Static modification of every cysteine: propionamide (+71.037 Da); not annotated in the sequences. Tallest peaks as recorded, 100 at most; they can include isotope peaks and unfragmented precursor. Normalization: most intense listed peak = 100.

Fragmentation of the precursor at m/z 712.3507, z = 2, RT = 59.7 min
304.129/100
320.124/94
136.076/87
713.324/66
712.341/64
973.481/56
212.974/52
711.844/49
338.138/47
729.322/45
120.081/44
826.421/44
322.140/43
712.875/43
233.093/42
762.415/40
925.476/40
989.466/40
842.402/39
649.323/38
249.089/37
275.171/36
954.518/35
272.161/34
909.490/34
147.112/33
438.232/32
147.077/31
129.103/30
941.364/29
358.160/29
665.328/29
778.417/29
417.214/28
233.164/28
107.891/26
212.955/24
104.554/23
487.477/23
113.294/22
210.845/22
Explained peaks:
304.129,b3-H2O
136.076,immonium Y
729.322,y7
120.081,immonium F
322.140,b3
233.093,b2-H2O
989.466,y9
842.402,y8
275.171,y3
272.161,internal-SAL
147.112,y1
438.232,y4
129.103,y1-H2O
417.214,b4-H2O
Peptide call: YSALFLGM[Dioxidation]AYGAK - 85%
Mods: dioxidation on M8
Formula: C66H98N14O19S
Precursor error: +1.1 ppm
Bonds covered: 7 of 12
Measured neutral mass: 1422.687 Da

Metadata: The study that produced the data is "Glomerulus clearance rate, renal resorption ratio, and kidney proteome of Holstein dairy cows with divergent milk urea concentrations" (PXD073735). Sample source (organism): Bos taurus. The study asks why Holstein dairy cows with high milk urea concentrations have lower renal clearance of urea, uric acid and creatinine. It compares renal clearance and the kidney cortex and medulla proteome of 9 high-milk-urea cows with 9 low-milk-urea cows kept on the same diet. Digest: trypsin. Which instrument? Q Exactive HF.